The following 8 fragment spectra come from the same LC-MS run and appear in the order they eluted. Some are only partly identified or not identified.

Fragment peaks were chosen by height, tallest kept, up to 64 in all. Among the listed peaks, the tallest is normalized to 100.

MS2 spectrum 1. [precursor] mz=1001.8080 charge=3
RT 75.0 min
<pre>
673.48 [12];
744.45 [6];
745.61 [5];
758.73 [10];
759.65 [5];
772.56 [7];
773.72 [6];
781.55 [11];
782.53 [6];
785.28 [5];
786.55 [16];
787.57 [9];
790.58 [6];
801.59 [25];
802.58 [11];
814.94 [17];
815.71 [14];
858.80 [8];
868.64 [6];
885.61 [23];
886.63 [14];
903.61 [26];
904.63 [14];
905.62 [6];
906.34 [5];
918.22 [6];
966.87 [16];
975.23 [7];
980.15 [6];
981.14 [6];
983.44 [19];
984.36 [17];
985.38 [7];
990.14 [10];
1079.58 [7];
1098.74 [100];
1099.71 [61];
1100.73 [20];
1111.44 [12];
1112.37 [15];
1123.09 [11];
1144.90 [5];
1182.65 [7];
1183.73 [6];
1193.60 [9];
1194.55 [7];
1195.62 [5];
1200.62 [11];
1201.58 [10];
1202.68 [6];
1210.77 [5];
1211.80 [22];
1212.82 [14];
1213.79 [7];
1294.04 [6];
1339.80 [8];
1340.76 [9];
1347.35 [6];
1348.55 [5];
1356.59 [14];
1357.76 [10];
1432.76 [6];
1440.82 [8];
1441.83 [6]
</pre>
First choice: ISVVWNDDDSSTLTIYN(deam)ANIDDAGIYK
Confidence: 25%
Also possible: ISVVWNDDDSSTLTIYNANIDDAGIYK via the M+1 peak [15%]; ISVVWN(deam)DDDSSTLTIYNANIDDAGIYK [10%]; another sequence or form [50%]
Assignments for the leading candidate:
<pre>
673.48 [12] (?);
744.45 [6] (?);
745.61 [5] (?);
758.73 [10] (?);
759.65 [5] (?);
772.56 [7] (?);
773.72 [6] (?);
781.55 [11] (y7);
782.53 [6] (y7 13C);
785.28 [5] (?);
786.55 [16] (y14^2);
787.57 [9] (?);
790.58 [6] (?);
801.59 [25] (?);
802.58 [11] (?);
814.94 [17] (b15-18^2);
815.71 [14] (?);
858.80 [8] (?);
868.64 [6] (?);
885.61 [23] (?);
886.63 [14] (?);
903.61 [26] (?);
904.63 [14] (?);
905.62 [6] (?);
906.34 [5] (?);
918.22 [6] (?);
966.87 [16] (?);
975.23 [7] (?);
980.15 [6] (?);
981.14 [6] (?);
983.44 [19] (?);
984.36 [17] (?);
985.38 [7] (?);
990.14 [10] (?);
1079.58 [7] (y10);
1098.74 [100] (?);
1099.71 [61] (?);
1100.73 [20] (?);
1111.44 [12] (?);
1112.37 [15] (b20^2);
1123.09 [11] (?);
1144.90 [5] (?);
1182.65 [7] (?);
1183.73 [6] (?);
1193.60 [9] (?);
1194.55 [7] (?);
1195.62 [5] (?);
1200.62 [11] (?);
1201.58 [10] (?);
1202.68 [6] (?);
1210.77 [5] (?);
1211.80 [22] (?);
1212.82 [14] (?);
1213.79 [7] (?);
1294.04 [6] (?);
1339.80 [8] (?);
1340.76 [9] (?);
1347.35 [6] (?);
1348.55 [5] (?);
1356.59 [14] (?);
1357.76 [10] (?);
1432.76 [6] (b13);
1440.82 [8] (?);
1441.83 [6] (?)
</pre>

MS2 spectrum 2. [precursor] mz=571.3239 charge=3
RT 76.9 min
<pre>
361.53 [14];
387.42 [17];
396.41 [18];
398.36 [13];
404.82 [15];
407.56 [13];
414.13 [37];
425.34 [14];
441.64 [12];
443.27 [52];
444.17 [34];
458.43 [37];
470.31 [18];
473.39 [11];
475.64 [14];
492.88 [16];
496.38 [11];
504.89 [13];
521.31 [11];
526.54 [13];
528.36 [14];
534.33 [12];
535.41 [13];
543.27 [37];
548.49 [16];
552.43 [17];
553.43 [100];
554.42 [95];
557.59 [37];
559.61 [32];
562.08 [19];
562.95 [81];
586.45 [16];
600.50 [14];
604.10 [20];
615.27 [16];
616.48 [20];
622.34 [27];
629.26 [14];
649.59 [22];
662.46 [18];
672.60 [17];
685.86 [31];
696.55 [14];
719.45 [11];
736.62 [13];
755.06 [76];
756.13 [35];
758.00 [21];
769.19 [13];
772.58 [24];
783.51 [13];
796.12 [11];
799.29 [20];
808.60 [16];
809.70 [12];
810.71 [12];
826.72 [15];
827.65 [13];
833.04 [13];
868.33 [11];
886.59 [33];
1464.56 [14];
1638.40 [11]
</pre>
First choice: IGENPFNLPLQTLVR via the M+1 peak
Confidence: 99%
Modified residues: none
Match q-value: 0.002
Protein's organism: Mus musculus
Assignments:
<pre>
361.53 [14] (?);
387.42 [17] (y3);
396.41 [18] (?);
398.36 [13] (?);
404.82 [15] (?);
407.56 [13] (?);
414.13 [37] (y7^2 or b4);
425.34 [14] (?);
441.64 [12] (?);
443.27 [52] (b8^2);
444.17 [34] (?);
458.43 [37] (?);
470.31 [18] (y8^2 or y4-18);
473.39 [11] (?);
475.64 [14] (?);
492.88 [16] (?);
496.38 [11] (?);
504.89 [13] (?);
521.31 [11] (?);
526.54 [13] (?);
528.36 [14] (?);
534.33 [12] (?);
535.41 [13] (?);
543.27 [37] (?);
548.49 [16] (b10^2);
552.43 [17] (?);
553.43 [100] (?);
554.42 [95] (?);
557.59 [37] (?);
559.61 [32] (?);
562.08 [19] (?);
562.95 [81] (?);
586.45 [16] (?);
600.50 [14] (?);
604.10 [20] (?);
615.27 [16] (?);
616.48 [20] (y5);
622.34 [27] (?);
629.26 [14] (?);
649.59 [22] (y11^2);
662.46 [18] (?);
672.60 [17] (?);
685.86 [31] (?);
696.55 [14] (?);
719.45 [11] (b13^2);
736.62 [13] (?);
755.06 [76] (?);
756.13 [35] (?);
758.00 [21] (?);
769.19 [13] (b14^2);
772.58 [24] (b7);
783.51 [13] (?);
796.12 [11] (?);
799.29 [20] (?);
808.60 [16] (?);
809.70 [12] (?);
810.71 [12] (?);
826.72 [15] (y7);
827.65 [13] (?);
833.04 [13] (?);
868.33 [11] (?);
886.59 [33] (?);
1464.56 [14] (?);
1638.40 [11] (?)
</pre>

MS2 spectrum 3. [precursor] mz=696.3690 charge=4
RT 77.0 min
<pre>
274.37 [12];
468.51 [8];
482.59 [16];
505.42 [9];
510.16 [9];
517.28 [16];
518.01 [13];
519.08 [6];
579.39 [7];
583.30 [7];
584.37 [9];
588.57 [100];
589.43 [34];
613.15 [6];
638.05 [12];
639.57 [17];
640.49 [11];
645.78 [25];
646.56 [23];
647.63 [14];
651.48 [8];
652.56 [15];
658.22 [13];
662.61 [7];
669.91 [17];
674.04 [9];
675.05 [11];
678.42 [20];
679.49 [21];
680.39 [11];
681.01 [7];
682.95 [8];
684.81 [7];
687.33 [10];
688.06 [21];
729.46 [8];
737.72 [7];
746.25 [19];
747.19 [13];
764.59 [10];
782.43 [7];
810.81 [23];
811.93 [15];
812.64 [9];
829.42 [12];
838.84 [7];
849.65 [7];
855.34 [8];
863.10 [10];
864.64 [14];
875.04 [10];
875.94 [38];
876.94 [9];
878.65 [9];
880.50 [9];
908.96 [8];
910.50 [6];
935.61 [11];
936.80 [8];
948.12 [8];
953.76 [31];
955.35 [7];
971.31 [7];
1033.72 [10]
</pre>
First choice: HEQQQLLGVEEVTDPDVVLHNLLR via the M+1 peak
Confidence: 70%
Also possible: another sequence or form [30%]
Assignments:
<pre>
274.37 [12] (?);
468.51 [8] (?);
482.59 [16] (y8^2);
505.42 [9] (?);
510.16 [9] (?);
517.28 [16] (b9^2);
518.01 [13] (?);
519.08 [6] (?);
579.39 [7] (?);
583.30 [7] (?);
584.37 [9] (?);
588.57 [100] (y10^2);
589.43 [34] (?);
613.15 [6] (?);
638.05 [12] (?);
639.57 [17] (?);
640.49 [11] (?);
645.78 [25] (?);
646.56 [23] (?);
647.63 [14] (?);
651.48 [8] (b5);
652.56 [15] (y5);
658.22 [13] (?);
662.61 [7] (?);
669.91 [17] (?);
674.04 [9] (?);
675.05 [11] (?);
678.42 [20] (?);
679.49 [21] (?);
680.39 [11] (?);
681.01 [7] (?);
682.95 [8] (?);
684.81 [7] (?);
687.33 [10] (?);
688.06 [21] (?);
729.46 [8] (?);
737.72 [7] (?);
746.25 [19] (?);
747.19 [13] (?);
764.59 [10] (?);
782.43 [7] (?);
810.81 [23] (y14^2);
811.93 [15] (?);
812.64 [9] (?);
829.42 [12] (?);
838.84 [7] (?);
849.65 [7] (?);
855.34 [8] (?);
863.10 [10] (?);
864.64 [14] (y7);
875.04 [10] (y15^2);
875.94 [38] (?);
876.94 [9] (?);
878.65 [9] (?);
880.50 [9] (?);
908.96 [8] (?);
910.50 [6] (?);
935.61 [11] (?);
936.80 [8] (?);
948.12 [8] (?);
953.76 [31] (?);
955.35 [7] (?);
971.31 [7] (?);
1033.72 [10] (b9)
</pre>

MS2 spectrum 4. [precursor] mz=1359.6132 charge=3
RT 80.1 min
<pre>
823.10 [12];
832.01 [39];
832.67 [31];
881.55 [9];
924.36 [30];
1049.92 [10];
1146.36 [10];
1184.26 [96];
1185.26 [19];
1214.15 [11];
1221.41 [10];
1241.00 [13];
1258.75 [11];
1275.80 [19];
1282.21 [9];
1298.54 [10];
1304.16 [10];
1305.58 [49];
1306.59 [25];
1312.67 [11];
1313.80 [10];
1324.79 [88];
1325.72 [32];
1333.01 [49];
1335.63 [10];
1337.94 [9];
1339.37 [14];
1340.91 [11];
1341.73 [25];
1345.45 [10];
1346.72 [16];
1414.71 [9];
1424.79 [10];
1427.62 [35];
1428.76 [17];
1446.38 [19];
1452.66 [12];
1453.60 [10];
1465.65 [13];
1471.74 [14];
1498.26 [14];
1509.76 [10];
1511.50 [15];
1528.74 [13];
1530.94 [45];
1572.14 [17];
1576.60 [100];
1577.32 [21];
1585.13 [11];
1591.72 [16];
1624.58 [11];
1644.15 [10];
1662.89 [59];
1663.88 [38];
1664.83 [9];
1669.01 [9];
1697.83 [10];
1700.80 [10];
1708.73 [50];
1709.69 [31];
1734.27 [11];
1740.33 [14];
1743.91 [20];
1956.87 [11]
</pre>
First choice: EDEYEEEPYNEPALPEEYSVPLFPYASQGANPWSK via the M+2 peak
Confidence: 85%
Also possible: another sequence or form [15%]
Modified residues: none
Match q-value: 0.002
Protein's organism: Mus musculus
Assignments:
<pre>
823.10 [12] (?);
832.01 [39] (y15^2);
832.67 [31] (?);
881.55 [9] (y16^2);
924.36 [30] (b7);
1049.92 [10] (?);
1146.36 [10] (?);
1184.26 [96] (y21^2);
1185.26 [19] (?);
1214.15 [11] (?);
1221.41 [10] (?);
1241.00 [13] (?);
1258.75 [11] (?);
1275.80 [19] (?);
1282.21 [9] (?);
1298.54 [10] (b10);
1304.16 [10] (?);
1305.58 [49] (y12);
1306.59 [25] (y12 13C);
1312.67 [11] (?);
1313.80 [10] (?);
1324.79 [88] (y24^2);
1325.72 [32] (?);
1333.01 [49] (?);
1335.63 [10] (?);
1337.94 [9] (?);
1339.37 [14] (?);
1340.91 [11] (?);
1341.73 [25] (?);
1345.45 [10] (?);
1346.72 [16] (?);
1414.71 [9] (?);
1424.79 [10] (?);
1427.62 [35] (b11);
1428.76 [17] (b11 13C);
1446.38 [19] (y26^2);
1452.66 [12] (y13);
1453.60 [10] (y13 13C);
1465.65 [13] (?);
1471.74 [14] (?);
1498.26 [14] (?);
1509.76 [10] (?);
1511.50 [15] (?);
1528.74 [13] (?);
1530.94 [45] (?);
1572.14 [17] (?);
1576.60 [100] (y28^2);
1577.32 [21] (?);
1585.13 [11] (?);
1591.72 [16] (?);
1624.58 [11] (?);
1644.15 [10] (?);
1662.89 [59] (y15);
1663.88 [38] (y15 13C);
1664.83 [9] (?);
1669.01 [9] (?);
1697.83 [10] (?);
1700.80 [10] (?);
1708.73 [50] (b14);
1709.69 [31] (b14 13C);
1734.27 [11] (?);
1740.33 [14] (?);
1743.91 [20] (y16-18);
1956.87 [11] (?)
</pre>

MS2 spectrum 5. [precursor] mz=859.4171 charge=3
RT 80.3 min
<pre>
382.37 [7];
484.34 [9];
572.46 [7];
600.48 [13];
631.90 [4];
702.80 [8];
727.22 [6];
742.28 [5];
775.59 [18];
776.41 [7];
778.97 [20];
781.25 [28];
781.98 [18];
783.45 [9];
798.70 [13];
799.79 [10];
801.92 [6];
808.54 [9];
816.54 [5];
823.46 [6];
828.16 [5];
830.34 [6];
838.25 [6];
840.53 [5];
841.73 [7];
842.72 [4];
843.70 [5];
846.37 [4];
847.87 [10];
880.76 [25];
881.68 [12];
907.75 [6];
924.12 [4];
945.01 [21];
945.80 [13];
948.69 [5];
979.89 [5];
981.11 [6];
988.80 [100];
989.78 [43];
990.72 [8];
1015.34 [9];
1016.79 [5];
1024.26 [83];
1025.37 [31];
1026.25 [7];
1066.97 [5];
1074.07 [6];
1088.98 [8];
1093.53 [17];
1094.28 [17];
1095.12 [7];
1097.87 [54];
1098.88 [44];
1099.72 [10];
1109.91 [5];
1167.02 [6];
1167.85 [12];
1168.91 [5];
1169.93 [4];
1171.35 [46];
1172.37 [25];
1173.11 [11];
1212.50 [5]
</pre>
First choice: YAFFASEYPLILC(cam)LENHC(cam)SIK via the M+1 peak
Confidence: 80%
Also possible: YAFFASEYPLILC(cam)LEN(deam)HC(cam)SIK [5%]
Protein's organism: Mus musculus
Assignments for the leading candidate:
<pre>
382.37 [7] (b3);
484.34 [9] (?);
572.46 [7] (?);
600.48 [13] (b5);
631.90 [4] (?);
702.80 [8] (?);
727.22 [6] (?);
742.28 [5] (?);
775.59 [18] (?);
776.41 [7] (?);
778.97 [20] (?);
781.25 [28] (y19^3);
781.98 [18] (?);
783.45 [9] (?);
798.70 [13] (?);
799.79 [10] (?);
801.92 [6] (?);
808.54 [9] (?);
816.54 [5] (b7);
823.46 [6] (?);
828.16 [5] (?);
830.34 [6] (?);
838.25 [6] (?);
840.53 [5] (?);
841.73 [7] (?);
842.72 [4] (?);
843.70 [5] (?);
846.37 [4] (?);
847.87 [10] (?);
880.76 [25] (y14^2);
881.68 [12] (?);
907.75 [6] (?);
924.12 [4] (?);
945.01 [21] (y15^2);
945.80 [13] (?);
948.69 [5] (?);
979.89 [5] (?);
981.11 [6] (?);
988.80 [100] (y16^2);
989.78 [43] (?);
990.72 [8] (?);
1015.34 [9] (?);
1016.79 [5] (?);
1024.26 [83] (y17^2);
1025.37 [31] (?);
1026.25 [7] (?);
1066.97 [5] (?);
1074.07 [6] (?);
1088.98 [8] (?);
1093.53 [17] (?);
1094.28 [17] (?);
1095.12 [7] (?);
1097.87 [54] (y18^2);
1098.88 [44] (?);
1099.72 [10] (?);
1109.91 [5] (?);
1167.02 [6] (?);
1167.85 [12] (?);
1168.91 [5] (?);
1169.93 [4] (?);
1171.35 [46] (y19^2);
1172.37 [25] (?);
1173.11 [11] (?);
1212.50 [5] (?)
</pre>

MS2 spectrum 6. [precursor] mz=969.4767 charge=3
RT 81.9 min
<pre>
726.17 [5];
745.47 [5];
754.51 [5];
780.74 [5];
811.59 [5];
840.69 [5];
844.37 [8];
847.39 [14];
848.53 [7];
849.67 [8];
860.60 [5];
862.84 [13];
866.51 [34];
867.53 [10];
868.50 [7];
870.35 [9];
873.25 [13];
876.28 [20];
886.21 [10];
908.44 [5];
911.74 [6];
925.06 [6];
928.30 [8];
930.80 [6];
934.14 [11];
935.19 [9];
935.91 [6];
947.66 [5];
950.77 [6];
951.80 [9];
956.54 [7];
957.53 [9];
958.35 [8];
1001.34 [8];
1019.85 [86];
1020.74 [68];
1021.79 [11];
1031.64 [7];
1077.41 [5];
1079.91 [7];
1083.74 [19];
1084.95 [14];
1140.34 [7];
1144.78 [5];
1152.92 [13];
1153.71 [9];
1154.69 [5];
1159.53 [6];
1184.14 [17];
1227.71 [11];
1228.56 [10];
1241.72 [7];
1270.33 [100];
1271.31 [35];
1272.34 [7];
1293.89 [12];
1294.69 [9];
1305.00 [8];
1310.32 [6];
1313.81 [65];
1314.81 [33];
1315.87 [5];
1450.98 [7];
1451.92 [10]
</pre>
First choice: QFYVSIQPPVGELM(ox)APVFMSENEFK via the M+3 peak
Confidence: 30%
Also possible: QFYVSIQPPVGELM(ox)APVFMSEN(deam)EFK via the M+2 peak [15%]; another sequence or form [55%]
Assignments for the leading candidate:
<pre>
726.17 [5] (?);
745.47 [5] (?);
754.51 [5] (?);
780.74 [5] (?);
811.59 [5] (?);
840.69 [5] (?);
844.37 [8] (y14^2);
847.39 [14] (?);
848.53 [7] (?);
849.67 [8] (?);
860.60 [5] (?);
862.84 [13] (?);
866.51 [34] (b7);
867.53 [10] (b7 13C);
868.50 [7] (?);
870.35 [9] (?);
873.25 [13] (y15^2);
876.28 [20] (?);
886.21 [10] (?);
908.44 [5] (?);
911.74 [6] (?);
925.06 [6] (?);
928.30 [8] (?);
930.80 [6] (?);
934.14 [11] (?);
935.19 [9] (?);
935.91 [6] (?);
947.66 [5] (?);
950.77 [6] (?);
951.80 [9] (?);
956.54 [7] (?);
957.53 [9] (?);
958.35 [8] (?);
1001.34 [8] (?);
1019.85 [86] (y18^2);
1020.74 [68] (?);
1021.79 [11] (?);
1031.64 [7] (y8);
1077.41 [5] (?);
1079.91 [7] (?);
1083.74 [19] (y19^2);
1084.95 [14] (?);
1140.34 [7] (y20^2);
1144.78 [5] (?);
1152.92 [13] (?);
1153.71 [9] (?);
1154.69 [5] (?);
1159.53 [6] (b10);
1184.14 [17] (?);
1227.71 [11] (y10);
1228.56 [10] (y10 13C);
1241.72 [7] (?);
1270.33 [100] (?);
1271.31 [35] (?);
1272.34 [7] (?);
1293.89 [12] (?);
1294.69 [9] (?);
1305.00 [8] (?);
1310.32 [6] (?);
1313.81 [65] (?);
1314.81 [33] (?);
1315.87 [5] (?);
1450.98 [7] (?);
1451.92 [10] (?)
</pre>

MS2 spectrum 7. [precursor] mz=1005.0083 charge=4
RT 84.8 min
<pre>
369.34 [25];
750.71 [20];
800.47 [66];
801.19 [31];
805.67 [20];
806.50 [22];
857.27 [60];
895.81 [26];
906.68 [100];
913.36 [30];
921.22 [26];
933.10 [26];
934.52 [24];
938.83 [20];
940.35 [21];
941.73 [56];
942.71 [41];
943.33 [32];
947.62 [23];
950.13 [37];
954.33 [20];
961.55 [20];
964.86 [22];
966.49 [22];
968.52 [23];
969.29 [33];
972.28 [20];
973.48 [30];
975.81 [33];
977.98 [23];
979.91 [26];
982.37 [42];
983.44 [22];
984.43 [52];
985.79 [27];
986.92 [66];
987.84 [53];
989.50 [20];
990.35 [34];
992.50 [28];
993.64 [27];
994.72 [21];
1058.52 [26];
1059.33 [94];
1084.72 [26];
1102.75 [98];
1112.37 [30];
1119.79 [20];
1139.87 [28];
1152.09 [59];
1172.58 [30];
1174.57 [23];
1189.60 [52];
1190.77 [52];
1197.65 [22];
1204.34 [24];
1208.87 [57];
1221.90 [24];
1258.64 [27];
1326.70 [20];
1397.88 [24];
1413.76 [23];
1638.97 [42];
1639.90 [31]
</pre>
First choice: TVVM(ox)PIANEFAPDVVLVSSGFDAVEGHPTPLGGYNLSAK via the M+2 peak
Confidence: 75%
Also possible: TVVM(ox)PIAN(deam)EFAPDVVLVSSGFDAVEGHPTPLGGYNLSAK via the M+1 peak [10%]; another sequence or form [15%]
Protein's organism: Mus musculus
Assignments for the leading candidate:
<pre>
369.34 [25] (?);
750.71 [20] (?);
800.47 [66] (?);
801.19 [31] (?);
805.67 [20] (?);
806.50 [22] (?);
857.27 [60] (?);
895.81 [26] (?);
906.68 [100] (?);
913.36 [30] (y18^2);
921.22 [26] (?);
933.10 [26] (?);
934.52 [24] (?);
938.83 [20] (?);
940.35 [21] (?);
941.73 [56] (?);
942.71 [41] (?);
943.33 [32] (?);
947.62 [23] (?);
950.13 [37] (?);
954.33 [20] (b9-17);
961.55 [20] (?);
964.86 [22] (?);
966.49 [22] (?);
968.52 [23] (?);
969.29 [33] (?);
972.28 [20] (?);
973.48 [30] (?);
975.81 [33] (?);
977.98 [23] (y19-18^2);
979.91 [26] (?);
982.37 [42] (?);
983.44 [22] (?);
984.43 [52] (b19-18^2);
985.79 [27] (?);
986.92 [66] (y19^2);
987.84 [53] (?);
989.50 [20] (?);
990.35 [34] (?);
992.50 [28] (?);
993.64 [27] (?);
994.72 [21] (?);
1058.52 [26] (?);
1059.33 [94] (y21^2);
1084.72 [26] (?);
1102.75 [98] (y22^2);
1112.37 [30] (?);
1119.79 [20] (?);
1139.87 [28] (?);
1152.09 [59] (y23^2);
1172.58 [30] (b11-17);
1174.57 [23] (?);
1189.60 [52] (b11);
1190.77 [52] (?);
1197.65 [22] (?);
1204.34 [24] (?);
1208.87 [57] (y24^2);
1221.90 [24] (?);
1258.64 [27] (y25^2 or a12);
1326.70 [20] (?);
1397.88 [24] (?);
1413.76 [23] (y28^2);
1638.97 [42] (?);
1639.90 [31] (?)
</pre>

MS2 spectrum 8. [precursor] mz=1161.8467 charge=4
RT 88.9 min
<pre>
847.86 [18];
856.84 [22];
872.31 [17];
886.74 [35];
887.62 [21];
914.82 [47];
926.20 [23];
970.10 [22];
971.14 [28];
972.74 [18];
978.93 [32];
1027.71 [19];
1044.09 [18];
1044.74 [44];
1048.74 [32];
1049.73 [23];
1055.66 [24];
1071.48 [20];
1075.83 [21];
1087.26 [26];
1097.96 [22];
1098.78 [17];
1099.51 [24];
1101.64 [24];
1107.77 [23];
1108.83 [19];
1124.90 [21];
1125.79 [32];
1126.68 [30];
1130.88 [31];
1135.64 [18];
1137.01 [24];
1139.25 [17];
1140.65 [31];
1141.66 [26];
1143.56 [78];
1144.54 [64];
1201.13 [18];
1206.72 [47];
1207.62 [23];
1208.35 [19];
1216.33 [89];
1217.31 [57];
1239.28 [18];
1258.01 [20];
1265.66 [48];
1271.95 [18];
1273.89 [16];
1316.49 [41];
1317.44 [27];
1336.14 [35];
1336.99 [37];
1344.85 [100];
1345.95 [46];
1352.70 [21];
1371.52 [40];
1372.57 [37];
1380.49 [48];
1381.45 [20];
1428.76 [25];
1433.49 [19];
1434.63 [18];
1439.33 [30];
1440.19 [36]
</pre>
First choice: TNIPFLQNVLNNQQFLAGTVDTQFIDENPELFQLRPAQN(deam)R
Confidence: 25%
Also possible: TNIPFLQNVLNNQQFLAGTVDTQFIDEN(deam)PELFQLRPAQNR [25%]; TNIPFLQNVLNNQQFLAGTVDTQFIDENPELFQLRPAQNR via the M+1 peak [10%]; TNIPFLQNVLNNQQFLAGTVDTQFIDENPELFQ(deam)LRPAQNR [10%]; another sequence or form [30%]
Assignments for the leading candidate:
<pre>
847.86 [18] (?);
856.84 [22] (?);
872.31 [17] (?);
886.74 [35] (?);
887.62 [21] (?);
914.82 [47] (?);
926.20 [23] (?);
970.10 [22] (?);
971.14 [28] (y16^2);
972.74 [18] (?);
978.93 [32] (?);
1027.71 [19] (b9);
1044.09 [18] (?);
1044.74 [44] (?);
1048.74 [32] (?);
1049.73 [23] (?);
1055.66 [24] (?);
1071.48 [20] (?);
1075.83 [21] (?);
1087.26 [26] (?);
1097.96 [22] (?);
1098.78 [17] (?);
1099.51 [24] (?);
1101.64 [24] (?);
1107.77 [23] (?);
1108.83 [19] (?);
1124.90 [21] (?);
1125.79 [32] (?);
1126.68 [30] (?);
1130.88 [31] (?);
1135.64 [18] (?);
1137.01 [24] (?);
1139.25 [17] (?);
1140.65 [31] (b10);
1141.66 [26] (b10 13C);
1143.56 [78] (?);
1144.54 [64] (?);
1201.13 [18] (?);
1206.72 [47] (?);
1207.62 [23] (?);
1208.35 [19] (?);
1216.33 [89] (?);
1217.31 [57] (?);
1239.28 [18] (?);
1258.01 [20] (?);
1265.66 [48] (?);
1271.95 [18] (?);
1273.89 [16] (?);
1316.49 [41] (y22^2);
1317.44 [27] (?);
1336.14 [35] (?);
1336.99 [37] (?);
1344.85 [100] (?);
1345.95 [46] (?);
1352.70 [21] (b24^2);
1371.52 [40] (?);
1372.57 [37] (?);
1380.49 [48] (y24^2);
1381.45 [20] (?);
1428.76 [25] (?);
1433.49 [19] (?);
1434.63 [18] (?);
1439.33 [30] (?);
1440.19 [36] (?)
</pre>

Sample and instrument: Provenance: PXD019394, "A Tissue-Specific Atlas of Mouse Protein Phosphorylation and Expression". The sample was prepared from Mus musculus. Tissue protein extracts separated by SDS-PAGE (65 µg), gel slices digested in-gel with trypsin; phosphopeptides enriched by SCX fractionation and IMAC; LC-MS/MS on LTQ-Velos-Orbitrap. Protein cleavage by trypsin. How were the ions fragmented? By CID. Low-resolution MS/MS; allow 0.5 m/z on fragment masses.